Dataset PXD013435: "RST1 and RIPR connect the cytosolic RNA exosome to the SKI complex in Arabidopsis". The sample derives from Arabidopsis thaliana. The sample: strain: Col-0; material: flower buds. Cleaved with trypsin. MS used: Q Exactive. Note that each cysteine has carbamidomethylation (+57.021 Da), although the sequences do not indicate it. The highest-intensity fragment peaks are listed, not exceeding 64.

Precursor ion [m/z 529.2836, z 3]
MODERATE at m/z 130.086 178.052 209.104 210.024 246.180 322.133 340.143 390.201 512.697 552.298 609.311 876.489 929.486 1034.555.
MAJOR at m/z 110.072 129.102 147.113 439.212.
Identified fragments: 110.072 [imm H] | 129.102 [y1-H2O] | 130.086 [y1-NH3] | 147.113 [y1] | 209.104 [b2] | 246.180 [y2] | 322.133 [b3-H2O] | 340.143 [b3] | 390.201 [b8-H2O^2+] | 439.212 [b4] | 552.298 [b5] | 609.311 [b6] | 876.489 [y8] | 1034.555 [y10]
Peptide matches:
1. HAMVLGTSGDDKKVK: firm
Mods: none
Theoretical neutral mass: 1584.8294 Da
Intensity explained: 89%
Backbone bonds with an ion: 8 of 14
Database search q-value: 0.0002
Observed mass: 1584.829 Da
Order not shown by the fragments: H1-A2, S8-K13